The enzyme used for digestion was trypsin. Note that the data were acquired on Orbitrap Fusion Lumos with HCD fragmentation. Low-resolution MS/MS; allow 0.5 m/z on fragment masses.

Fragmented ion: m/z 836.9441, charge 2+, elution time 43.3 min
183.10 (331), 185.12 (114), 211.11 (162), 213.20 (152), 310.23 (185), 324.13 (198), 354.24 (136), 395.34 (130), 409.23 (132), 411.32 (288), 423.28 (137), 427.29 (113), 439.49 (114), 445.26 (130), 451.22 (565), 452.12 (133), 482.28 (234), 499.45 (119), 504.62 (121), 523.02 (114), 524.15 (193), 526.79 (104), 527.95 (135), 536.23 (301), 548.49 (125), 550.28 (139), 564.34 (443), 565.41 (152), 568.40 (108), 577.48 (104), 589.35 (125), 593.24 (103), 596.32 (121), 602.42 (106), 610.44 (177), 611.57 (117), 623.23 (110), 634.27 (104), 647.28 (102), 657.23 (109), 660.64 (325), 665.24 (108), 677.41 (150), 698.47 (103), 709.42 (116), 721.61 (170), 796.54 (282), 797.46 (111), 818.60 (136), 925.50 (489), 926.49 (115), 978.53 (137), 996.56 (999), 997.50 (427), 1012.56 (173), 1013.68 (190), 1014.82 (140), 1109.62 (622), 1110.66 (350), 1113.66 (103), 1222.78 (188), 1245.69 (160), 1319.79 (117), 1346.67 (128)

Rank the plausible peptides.
[Gln->pyro-Glu]-QELPLLAESVQATYK, 99%

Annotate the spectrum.
310.23 = y2; 411.32 = y3; 482.28 = y4; 610.44 = y5; 709.42 = y6; 796.54 = y7; 925.50 = y8; 996.56 = y9; 1109.62 = y10; 1222.78 = y11; 1319.79 = y12; 660.64 = y12^2; 354.24 = b3; 451.22 = b4; 564.34 = b5; 677.41 = b6; 978.53 = y9-18; 1245.69 = b12-17; 1346.67 = b13-17; 213.20 = a2; 423.28 = a4; 452.12 = b4 M+1; 565.41 = b5 M+1; 797.46 = y7 M+1; 926.49 = y8 M+1; 997.50 = y9 M+1; 1110.66 = y10 M+1

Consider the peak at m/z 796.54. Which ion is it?
The annotation at m/z 796.54 is y7, which stands for the last 7 residues (SVQATYK), charge 1+.

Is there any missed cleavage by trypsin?
Missed sites: 0.